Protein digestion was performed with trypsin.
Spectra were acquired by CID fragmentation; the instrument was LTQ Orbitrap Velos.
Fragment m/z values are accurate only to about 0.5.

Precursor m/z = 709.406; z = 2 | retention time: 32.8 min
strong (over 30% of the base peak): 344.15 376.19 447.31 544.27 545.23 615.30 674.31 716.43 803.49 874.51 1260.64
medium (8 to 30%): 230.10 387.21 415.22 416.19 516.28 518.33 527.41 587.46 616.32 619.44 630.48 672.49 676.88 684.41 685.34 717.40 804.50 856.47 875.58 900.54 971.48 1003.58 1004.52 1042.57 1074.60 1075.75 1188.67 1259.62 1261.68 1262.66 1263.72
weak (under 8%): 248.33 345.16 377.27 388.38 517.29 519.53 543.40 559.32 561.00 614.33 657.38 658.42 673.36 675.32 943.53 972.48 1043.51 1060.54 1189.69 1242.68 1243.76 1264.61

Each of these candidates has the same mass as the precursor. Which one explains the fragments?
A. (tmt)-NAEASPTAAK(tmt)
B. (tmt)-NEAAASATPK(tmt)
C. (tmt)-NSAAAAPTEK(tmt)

Candidate A. Matched b and y ion counts: 16 for A, 8 for B and 4 for C.

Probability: 99%
Labelled peaks: b1 (344.15), y1 (376.19), y1 iso1 (377.27), a2 (387.21), b2 (415.22), b2 iso1 (416.19), y2 (447.31), a3 (516.28), y3 (518.33), y3 iso1 (519.53), b3 (544.27), b3 iso1 (545.23), b4 (615.30), b4 iso1 (616.32), y4 (619.44), b5-H2O (684.41), y5 (716.43), y5 iso1 (717.40), y6 (803.49), y6 iso1 (804.50), y7-H2O (856.47), y7 (874.51), y7 iso1 (875.58), b7 (900.54), a8 (943.53), b8 (971.48), b8 iso1 (972.48), y8 (1003.58), y8 iso1 (1004.52), b9 (1042.57), b9 iso1 (1043.51), y9 (1074.60), y9 iso1 (1075.75)